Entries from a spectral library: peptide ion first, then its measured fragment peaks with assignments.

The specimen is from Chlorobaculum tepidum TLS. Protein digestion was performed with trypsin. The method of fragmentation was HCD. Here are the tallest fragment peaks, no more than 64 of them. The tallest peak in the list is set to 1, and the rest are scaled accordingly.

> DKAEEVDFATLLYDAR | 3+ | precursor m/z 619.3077
1611.10|0.15;1002.76|0.19;951.11|0.16;922.49|0.20 <y8+>;859.51|0.15;
851.46|0.26 <y7+>;787.34|0.41 <b7+>;750.42|0.32 <y6+>;672.32|0.15 <b6+>;637.33|0.74 <y5+>;
576.82|0.16;555.23|0.14 <b5-H2O+>;531.70|0.15;524.25|0.58 <y4+>;483.16|0.15;
382.24|0.16;378.13|0.12;360.99|0.16;280.97|0.15;246.16|1.00 <y2+>;
235.99|0.14;217.13|0.18;214.09|0.20;213.09|0.16;198.09|0.12;
198.00|0.12;187.14|0.20;185.09|0.20
Probability: 0.99